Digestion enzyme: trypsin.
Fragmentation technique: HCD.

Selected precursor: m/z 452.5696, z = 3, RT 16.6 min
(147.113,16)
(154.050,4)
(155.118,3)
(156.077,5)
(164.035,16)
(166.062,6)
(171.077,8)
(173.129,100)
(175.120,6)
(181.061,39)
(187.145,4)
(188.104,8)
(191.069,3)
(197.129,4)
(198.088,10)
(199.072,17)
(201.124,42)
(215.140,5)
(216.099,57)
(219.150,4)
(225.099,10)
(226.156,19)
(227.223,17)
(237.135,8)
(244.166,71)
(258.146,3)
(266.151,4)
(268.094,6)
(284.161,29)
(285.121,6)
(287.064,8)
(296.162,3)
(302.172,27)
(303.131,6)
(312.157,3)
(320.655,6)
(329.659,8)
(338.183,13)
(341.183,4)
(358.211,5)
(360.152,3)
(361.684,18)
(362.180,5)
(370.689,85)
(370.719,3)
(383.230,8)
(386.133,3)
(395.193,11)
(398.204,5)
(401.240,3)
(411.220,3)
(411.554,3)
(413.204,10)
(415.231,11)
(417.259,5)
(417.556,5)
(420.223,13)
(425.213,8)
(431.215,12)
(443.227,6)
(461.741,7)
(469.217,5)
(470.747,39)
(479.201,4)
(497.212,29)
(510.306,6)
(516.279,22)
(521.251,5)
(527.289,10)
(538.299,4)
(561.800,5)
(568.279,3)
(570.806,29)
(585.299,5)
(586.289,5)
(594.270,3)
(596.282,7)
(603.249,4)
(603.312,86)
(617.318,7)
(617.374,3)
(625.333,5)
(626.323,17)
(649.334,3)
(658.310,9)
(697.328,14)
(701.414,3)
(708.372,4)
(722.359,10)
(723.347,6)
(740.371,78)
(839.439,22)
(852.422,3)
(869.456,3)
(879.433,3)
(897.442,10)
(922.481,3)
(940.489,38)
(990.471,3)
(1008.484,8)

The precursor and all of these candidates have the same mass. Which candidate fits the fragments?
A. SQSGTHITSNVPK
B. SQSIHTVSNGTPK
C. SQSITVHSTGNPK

SQSITVHSTGNPK (C). Looking at matched b and y ions, we get 7 for A, 10 for B and 16 for C.

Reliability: very high
Assigned peaks: 147.113 is y1+ | 244.166 is y2+ | 358.211 is y3+ | 415.231 is y4+ | 516.279 is y5+ | 603.312 is y6+ | 740.371 is y7+ | 370.689 is y7++ | 839.439 is y8+ | 420.223 is y8++ | 940.489 is y9+ | 470.747 is y9++ | 527.289 is y10++ | 570.806 is y11++ | 216.099 is b2+ | 303.131 is b3+ | 226.156 is y2-H2O+ | 341.183 is y3-NH3+ | 585.299 is y6-H2O+ | 586.289 is y6-NH3+ | 722.359 is y7-H2O+ | 723.347 is y7-NH3+ | 361.684 is y7-H2O++ | 362.180 is y7-NH3++ | 411.220 is y8-H2O++ | 922.481 is y9-H2O+ | 461.741 is y9-H2O++ | 561.800 is y11-H2O++ | 626.323 is y12-NH3++ | 198.088 is b2-H2O+ | 199.072 is b2-NH3+ | 285.121 is b3-H2O+ | 398.204 is b4-H2O+ | 188.104 is a2+ | 173.129 is int. SI-CO | 187.145 is int. IT-CO | 197.129 is int. IT-H2O | 201.124 is int. SI | 215.140 is int. IT | 225.099 is int. HS | 237.135 is int. VH | 284.161 is int. SIT-H2O | 302.172 is int. SIT | 338.183 is int. TVH | 360.152 is int. STGN | 401.240 is int. SITV | 425.213 is int. TVHS